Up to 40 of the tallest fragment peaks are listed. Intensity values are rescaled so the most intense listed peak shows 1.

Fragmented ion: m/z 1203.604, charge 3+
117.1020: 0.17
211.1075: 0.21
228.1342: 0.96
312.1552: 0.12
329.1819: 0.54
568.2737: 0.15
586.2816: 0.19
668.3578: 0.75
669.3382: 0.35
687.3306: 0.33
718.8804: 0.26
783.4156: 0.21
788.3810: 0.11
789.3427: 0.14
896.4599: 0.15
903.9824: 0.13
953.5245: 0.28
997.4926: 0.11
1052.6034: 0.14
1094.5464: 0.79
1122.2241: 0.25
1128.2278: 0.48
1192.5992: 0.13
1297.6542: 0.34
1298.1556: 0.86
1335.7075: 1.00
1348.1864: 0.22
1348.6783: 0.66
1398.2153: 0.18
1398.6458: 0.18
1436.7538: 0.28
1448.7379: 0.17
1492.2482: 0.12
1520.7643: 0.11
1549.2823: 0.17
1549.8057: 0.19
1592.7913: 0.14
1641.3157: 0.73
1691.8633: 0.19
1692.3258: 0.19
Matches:
1) VQTPSGGSTVTPNGEIYDGQALTPGEVGISYVMRK (90%)
Mods: none; Elemental formula: C156H250N42O54S; Share of listed intensity explained: 60%; Bond coverage: 8 of 34; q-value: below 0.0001; Protein: Prepilin-type N-terminal cleavage/methylation domain-containing protein (Amuc_0394, B2UNC1); Protein positions: 121-155; Observed mass: 3607.790 Da; Order taken from the database: V1-Q2, P4-V10, P12-L22, P24-V27, G28-I29, S30-K35
Peak identities:
b2-NH3: 211.1075
b2: 228.1342
b3-NH3: 312.1552
b3: 329.1819
y12^2+: 668.3578
y13^2+: 718.8804
y6: 783.4156
y8: 953.5245
b11-H2O: 997.4926
b12-H2O: 1094.5464
y24^2+: 1297.6542
y24^2+ 13C: 1298.1556
y12: 1335.7075
y25^2+: 1348.1864
y25^2+ 13C: 1348.6783
y13: 1436.7538

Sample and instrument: Species sampled: Akkermansia muciniphila ATCC BAA-835. Recorded for this sample: strain: MucT (ATCC BAA-835); material: cells; medium: basal medium; treatment: vehicle control; time: 21 h. Enzyme used for proteolysis: trypsin. Fragment spectra were generated by HCD and measured on Orbitrap Exploris 480.